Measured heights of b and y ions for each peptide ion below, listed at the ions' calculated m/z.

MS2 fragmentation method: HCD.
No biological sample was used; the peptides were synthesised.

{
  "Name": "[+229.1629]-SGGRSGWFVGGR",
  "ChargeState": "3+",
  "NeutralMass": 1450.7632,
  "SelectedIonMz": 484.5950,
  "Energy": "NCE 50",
  "m_z": [175.119,232.140,289.162,294.177,317.202,337.693,366.204,374.224,388.230,431.245,459.243,535.299,639.333,721.378,778.399,865.432,917.479],
  "height": [999,162,607,149,270,54,135,351,594,351,122,500,67,122,162,203,27],
  "ion": ["y1","y2","y3","b4++","b1","b5++","b6++","b2","y4","b3","b7++","y5","b11++","y6","y7","y8","b7"]
}

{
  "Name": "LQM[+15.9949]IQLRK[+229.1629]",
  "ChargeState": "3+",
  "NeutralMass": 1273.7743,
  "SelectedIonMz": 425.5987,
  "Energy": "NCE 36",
  "m_z": [242.150,266.692,323.234,376.276,387.263,389.185,443.805,517.323,581.352],
  "height": [245,113,170,999,452,38,811,377,283],
  "ion": ["b2","y2++","y3++","y1","y4++","b3","y5++","y6++","y7++"]
}

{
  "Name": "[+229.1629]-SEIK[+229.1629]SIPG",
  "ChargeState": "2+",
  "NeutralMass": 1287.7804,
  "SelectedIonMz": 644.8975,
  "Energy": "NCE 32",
  "m_z": [173.092,317.202,446.245,458.797,502.313,558.855,607.381,730.466,843.550,1003.619,1116.703],
  "height": [80,20,40,50,250,999,10,20,10,20,30],
  "ion": ["y2","b1","b2","b4++","b5++","b6++","b7++","y5","y6","b5","b6"]
}

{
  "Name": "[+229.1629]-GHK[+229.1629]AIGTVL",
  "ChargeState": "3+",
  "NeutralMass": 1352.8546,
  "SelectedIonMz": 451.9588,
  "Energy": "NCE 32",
  "m_z": [132.102,212.629,231.170,287.192,391.258,424.251,426.776,483.318,511.829,562.353,611.887],
  "height": [170,50,100,10,150,20,559,300,519,999,180],
  "ion": ["y1","b2++","y2","b1","b3++","b2","b4++","b5++","b6++","b7++","b8++"]
}